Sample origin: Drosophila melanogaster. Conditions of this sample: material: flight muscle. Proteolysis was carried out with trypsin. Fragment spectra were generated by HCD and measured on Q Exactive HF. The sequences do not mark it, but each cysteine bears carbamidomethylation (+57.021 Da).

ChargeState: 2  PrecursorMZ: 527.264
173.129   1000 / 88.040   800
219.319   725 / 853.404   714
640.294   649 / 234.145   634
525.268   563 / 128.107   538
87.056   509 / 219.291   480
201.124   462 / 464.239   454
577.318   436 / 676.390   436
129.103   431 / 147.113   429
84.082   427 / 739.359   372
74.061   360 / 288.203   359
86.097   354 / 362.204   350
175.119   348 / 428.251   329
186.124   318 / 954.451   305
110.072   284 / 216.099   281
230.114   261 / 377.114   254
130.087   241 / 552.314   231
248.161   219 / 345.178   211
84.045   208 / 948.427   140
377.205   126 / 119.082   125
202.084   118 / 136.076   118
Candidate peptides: {"VTNVDYNTK": "firm, 99%"}
Modified residues: none
Formula: C45H72N12O17
Monoisotopic mass: 1052.5138 Da
Intensity explained: 52%
Bonds covered: 8 of 8
From protein: Bent, isoform F (bt, D1YSG0)
Location: 5028-5036
Precursor neutral mass: 1052.513 Da
Fragment matches:
173.129   1000 = a2 / 88.040   800 = imm D
219.319   725 = ? / 853.404   714 = y7
640.294   649 = y5 / 234.145   634 = ?
525.268   563 = y4 / 128.107   538 = ?
87.056   509 = imm N / 219.291   480 = ?
201.124   462 = b2 / 464.239   454 = ?
577.318   436 = ? / 676.390   436 = ?
129.103   431 = y1-H2O / 147.113   429 = y1
84.082   427 = imm K-NH3 / 739.359   372 = y6
74.061   360 = imm T / 288.203   359 = ?
86.097   354 = ? / 362.204   350 = y3
175.119   348 = ? / 428.251   329 = ?
186.124   318 = ? / 954.451   305 = y8
110.072   284 = ? / 216.099   281 = ?
230.114   261 = ? / 377.114   254 = ?
130.087   241 = y1-NH3 / 552.314   231 = ?
248.161   219 = y2 / 345.178   211 = y3-NH3
84.045   208 = ? / 948.427   140 = ?
377.205   126 = ? / 119.082   125 = ?
202.084   118 = ? / 136.076   118 = imm Y
Likely interfering peptide: NDM[Oxidation]VLTESK, 2+, precursor 526.75. Ions: y2 234.145, b3 377.114, y4 464.239, y5 577.318, y6 676.390